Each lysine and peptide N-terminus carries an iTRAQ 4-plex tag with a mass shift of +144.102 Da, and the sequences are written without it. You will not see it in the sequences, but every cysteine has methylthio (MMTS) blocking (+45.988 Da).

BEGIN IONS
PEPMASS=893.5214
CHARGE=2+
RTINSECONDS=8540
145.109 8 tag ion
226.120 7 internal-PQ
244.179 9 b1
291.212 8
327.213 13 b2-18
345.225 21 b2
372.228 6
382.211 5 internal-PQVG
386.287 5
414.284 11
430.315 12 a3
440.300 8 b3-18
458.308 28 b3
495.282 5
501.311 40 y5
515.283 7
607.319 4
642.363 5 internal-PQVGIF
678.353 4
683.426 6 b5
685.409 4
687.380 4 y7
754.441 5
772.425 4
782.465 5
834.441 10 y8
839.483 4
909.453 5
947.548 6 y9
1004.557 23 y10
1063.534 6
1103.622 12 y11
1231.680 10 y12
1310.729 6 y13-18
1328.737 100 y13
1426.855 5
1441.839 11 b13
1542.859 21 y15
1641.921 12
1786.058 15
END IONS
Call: VTLPQVGIFADGVAVR 0.99
PTMs: only the fixed ones
Share of listed intensity explained: 76%
Cleavages seen: 11 of 15
Measured neutral mass: 1785.028 Da
Order not fixed by the main ion series: A10-D11, G12-V13, A14-R16

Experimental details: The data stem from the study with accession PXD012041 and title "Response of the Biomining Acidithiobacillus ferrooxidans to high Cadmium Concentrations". The biological source of the sample is Acidithiobacillus ferrooxidans ATCC 53993. Recorded for this sample: strain: ATCC 53993; material: cells; itraq mix: control (114), adapted to 100 mM CdSO4 (115), 60 min shock in 75 mM CdSO4 (116). Digestion enzyme: trypsin. These spectra were measured on TripleTOF 5600.